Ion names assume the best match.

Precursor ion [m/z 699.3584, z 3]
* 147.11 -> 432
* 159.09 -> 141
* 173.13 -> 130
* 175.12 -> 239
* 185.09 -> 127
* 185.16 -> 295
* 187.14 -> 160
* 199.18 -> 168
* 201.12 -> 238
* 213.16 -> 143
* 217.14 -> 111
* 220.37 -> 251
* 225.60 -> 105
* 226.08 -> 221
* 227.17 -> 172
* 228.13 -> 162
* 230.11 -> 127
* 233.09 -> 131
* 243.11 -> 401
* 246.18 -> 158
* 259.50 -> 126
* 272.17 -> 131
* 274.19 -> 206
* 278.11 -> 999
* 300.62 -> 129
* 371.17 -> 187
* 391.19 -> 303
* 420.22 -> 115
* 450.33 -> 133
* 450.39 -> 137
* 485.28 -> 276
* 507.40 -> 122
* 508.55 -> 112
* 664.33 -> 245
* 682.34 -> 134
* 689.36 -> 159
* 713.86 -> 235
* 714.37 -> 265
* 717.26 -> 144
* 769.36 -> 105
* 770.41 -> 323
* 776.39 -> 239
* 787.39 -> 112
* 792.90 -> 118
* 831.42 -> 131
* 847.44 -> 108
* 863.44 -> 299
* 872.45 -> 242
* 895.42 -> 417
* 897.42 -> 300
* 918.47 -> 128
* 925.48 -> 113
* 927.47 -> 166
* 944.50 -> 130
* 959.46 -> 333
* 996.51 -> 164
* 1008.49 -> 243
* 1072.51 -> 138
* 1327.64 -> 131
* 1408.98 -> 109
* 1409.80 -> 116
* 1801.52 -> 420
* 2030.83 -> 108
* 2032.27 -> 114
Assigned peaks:
147.11  y1
246.18  y2
1327.64  y10
664.33  y10 2+
713.86  y11 2+
770.41  y12 2+
863.44  y13 2+
927.47  y14 2+
243.11  b2
371.17  b3
918.47  y14-H2O 2+
226.08  b2-NH3
159.09  imm. W
714.37  y11 2+ isotope
First choice: NQQWLVYDQQREVYVK (90%)
Modified residues: none; Taxon: Homo sapiens; Order not fixed by the main ion series: N1-Q2, Y7-Y14

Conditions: Organism: Homo sapiens. The sample: strain: HEK293; material: cell lysate; extract: GFP-Trap affinity pull-down. Digested with trypsin. Which instrument and fragmentation? Q Exactive HF-X and HCD.